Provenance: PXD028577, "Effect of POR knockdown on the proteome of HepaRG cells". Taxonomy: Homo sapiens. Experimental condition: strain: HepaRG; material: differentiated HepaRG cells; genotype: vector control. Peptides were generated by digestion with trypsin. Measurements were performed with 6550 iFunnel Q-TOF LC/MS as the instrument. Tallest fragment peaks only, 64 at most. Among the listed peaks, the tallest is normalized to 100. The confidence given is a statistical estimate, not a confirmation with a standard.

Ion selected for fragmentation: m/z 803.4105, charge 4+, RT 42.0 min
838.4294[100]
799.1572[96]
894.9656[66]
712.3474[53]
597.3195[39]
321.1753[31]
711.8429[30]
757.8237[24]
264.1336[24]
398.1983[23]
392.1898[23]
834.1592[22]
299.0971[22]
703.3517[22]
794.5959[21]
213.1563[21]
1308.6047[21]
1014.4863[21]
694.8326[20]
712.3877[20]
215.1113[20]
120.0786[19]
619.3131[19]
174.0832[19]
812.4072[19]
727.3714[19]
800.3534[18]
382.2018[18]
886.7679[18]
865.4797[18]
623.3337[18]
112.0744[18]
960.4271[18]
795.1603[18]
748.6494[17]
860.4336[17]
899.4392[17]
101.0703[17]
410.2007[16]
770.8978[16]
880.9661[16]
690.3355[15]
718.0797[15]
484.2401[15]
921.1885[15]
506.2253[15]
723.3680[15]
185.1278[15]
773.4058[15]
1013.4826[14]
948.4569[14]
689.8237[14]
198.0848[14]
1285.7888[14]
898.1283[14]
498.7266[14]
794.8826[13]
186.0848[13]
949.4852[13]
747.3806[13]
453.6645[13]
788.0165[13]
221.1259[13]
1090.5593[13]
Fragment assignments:
m/z 321.1753: y3
m/z 484.2401: y4
m/z 597.3195: y5
m/z 812.4072: y7
m/z 899.4392: y8
m/z 1013.4826: y9
m/z 711.8429: y13++
m/z 860.4336: y16++
m/z 689.8237: b12++
m/z 838.4294: b15++
m/z 894.9656: b16++
m/z 398.1983: y7-NH3++
m/z 498.7266: y9-NH3++
m/z 1308.6047: y12-NH3
m/z 1090.5593: b20-H2O++
m/z 799.1572: precursor-NH3++++
m/z 410.2007: internal-PPSQ
m/z 101.0703: immonium Q
Ranked matches:
1) IPAIC[+57.0215]DMPTELHIALLPPSQNSNTLYSSK | 90%
PTMs: carbamidomethylation on C5; From protein: Aldehyde oxidase (AOX1, Q06278); Residues: 1238-1266; Measured neutral mass: 3209.613 Da